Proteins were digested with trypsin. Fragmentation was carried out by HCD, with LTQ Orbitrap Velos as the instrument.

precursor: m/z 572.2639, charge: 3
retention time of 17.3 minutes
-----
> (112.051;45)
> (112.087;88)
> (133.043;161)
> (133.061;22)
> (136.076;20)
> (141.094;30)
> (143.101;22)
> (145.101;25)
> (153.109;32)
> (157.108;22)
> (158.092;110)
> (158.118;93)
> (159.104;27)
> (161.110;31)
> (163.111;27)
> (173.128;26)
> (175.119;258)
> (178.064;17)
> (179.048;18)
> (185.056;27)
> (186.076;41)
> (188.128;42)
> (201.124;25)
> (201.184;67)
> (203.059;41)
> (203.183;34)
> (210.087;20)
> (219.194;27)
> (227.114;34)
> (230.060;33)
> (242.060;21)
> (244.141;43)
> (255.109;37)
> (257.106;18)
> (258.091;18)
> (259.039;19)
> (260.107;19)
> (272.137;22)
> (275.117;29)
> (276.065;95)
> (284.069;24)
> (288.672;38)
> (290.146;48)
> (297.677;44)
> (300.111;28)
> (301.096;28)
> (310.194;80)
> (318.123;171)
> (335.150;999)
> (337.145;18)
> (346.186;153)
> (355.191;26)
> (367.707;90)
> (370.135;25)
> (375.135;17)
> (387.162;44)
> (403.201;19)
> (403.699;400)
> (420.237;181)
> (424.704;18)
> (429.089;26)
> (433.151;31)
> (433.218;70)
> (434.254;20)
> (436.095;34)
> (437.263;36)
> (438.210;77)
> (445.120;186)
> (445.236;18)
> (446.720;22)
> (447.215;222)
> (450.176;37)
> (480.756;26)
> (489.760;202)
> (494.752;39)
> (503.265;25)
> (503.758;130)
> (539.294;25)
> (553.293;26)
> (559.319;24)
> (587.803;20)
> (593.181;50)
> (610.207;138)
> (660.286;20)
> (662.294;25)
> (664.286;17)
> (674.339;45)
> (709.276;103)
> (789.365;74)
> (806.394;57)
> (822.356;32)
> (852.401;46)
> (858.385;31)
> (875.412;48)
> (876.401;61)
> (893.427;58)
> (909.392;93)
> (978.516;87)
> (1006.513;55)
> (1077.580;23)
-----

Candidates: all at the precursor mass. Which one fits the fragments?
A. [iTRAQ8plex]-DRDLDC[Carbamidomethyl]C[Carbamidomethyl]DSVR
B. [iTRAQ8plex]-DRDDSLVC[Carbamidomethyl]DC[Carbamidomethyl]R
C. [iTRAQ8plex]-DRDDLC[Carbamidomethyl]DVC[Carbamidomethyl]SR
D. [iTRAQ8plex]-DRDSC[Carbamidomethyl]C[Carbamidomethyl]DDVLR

Answer: B, [iTRAQ8plex]-DRDDSLVC[Carbamidomethyl]DC[Carbamidomethyl]R. Count of matched b and y ions: 4 for A, 17 for B, 7 for C and 4 for D.

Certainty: near certain, 99%
Labelled peaks:
112.087,immonium R-NH3
133.043,immonium C(cam)
157.108,y1-H2O
158.092,y1-NH3
173.128,int(SL-CO)
175.119,y1
201.124,int(SL)
244.141,int(RD-CO)
260.107,int(VC[Carbamidomethyl])
272.137,int(RD)
276.065,int(C[Carbamidomethyl]D)
288.672,b2^2
318.123,y2-NH3
335.150,y2
346.186,b3^2
375.135,int(VC[Carbamidomethyl]D)
387.162,int(RDD)
403.699,b4^2
420.237,b1
433.151,y3-NH3
436.095,int(C[Carbamidomethyl]DC[Carbamidomethyl])
438.210,b5-H2O^2
447.215,b5^2
450.176,y3
494.752,b6-H2O^2
503.758,b6^2
553.293,b7^2
559.319,b2-NH3
593.181,y4-NH3
610.207,y4
674.339,b3-NH3
709.276,y5
789.365,b4-NH3
806.394,b4
822.356,y6
875.412,b5-H2O
876.401,b5-NH3
893.427,b5
909.392,y7
978.516,a6
1006.513,b6